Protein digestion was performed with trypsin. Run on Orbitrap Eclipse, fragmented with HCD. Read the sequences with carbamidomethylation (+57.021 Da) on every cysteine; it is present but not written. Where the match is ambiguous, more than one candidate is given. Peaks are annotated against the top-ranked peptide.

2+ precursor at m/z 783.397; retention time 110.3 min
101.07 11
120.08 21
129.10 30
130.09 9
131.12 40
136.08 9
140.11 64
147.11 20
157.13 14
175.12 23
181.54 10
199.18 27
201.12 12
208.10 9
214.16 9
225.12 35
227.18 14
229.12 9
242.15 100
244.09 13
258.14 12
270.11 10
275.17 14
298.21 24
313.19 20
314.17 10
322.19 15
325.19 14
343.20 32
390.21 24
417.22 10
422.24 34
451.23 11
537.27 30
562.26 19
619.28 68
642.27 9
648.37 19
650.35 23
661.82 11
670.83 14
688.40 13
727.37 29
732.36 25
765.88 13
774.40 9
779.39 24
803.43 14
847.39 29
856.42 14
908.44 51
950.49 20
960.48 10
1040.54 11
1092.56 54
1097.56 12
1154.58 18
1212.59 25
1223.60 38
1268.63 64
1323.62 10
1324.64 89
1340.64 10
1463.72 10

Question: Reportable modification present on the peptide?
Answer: Yes. Modification list: propionylation on K5.

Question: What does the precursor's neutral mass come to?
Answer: It comes to 1564.779 Da, via (m/z − 1.00728) × 2.

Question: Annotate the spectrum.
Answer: 147.11 is y1; 275.17 is y2; 422.24 is y3; 537.27 is y4; 650.35 is y5; 779.39 is y6; 908.44 is y7; 1092.56 is y8; 1223.60 is y9; 1324.64 is y10; 242.15 is b2; 343.20 is b3; 129.10 is y1-H2O; 130.09 is y1-NH3; 258.14 is y2-NH3; 225.12 is b2-NH3; 325.19 is b3-H2O; 214.16 is a2; 774.40 is precursor-H2O^2; 201.12 is internal LD-CO; 229.12 is internal LD; 314.17 is internal K[Propionyl]E; 417.22 is internal TMK[Propionyl]; 101.07 is immonium Q; 120.08 is immonium F

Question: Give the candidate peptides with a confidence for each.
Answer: LQTMK[Propionyl]EELDFQK
Estimated confidence: very likely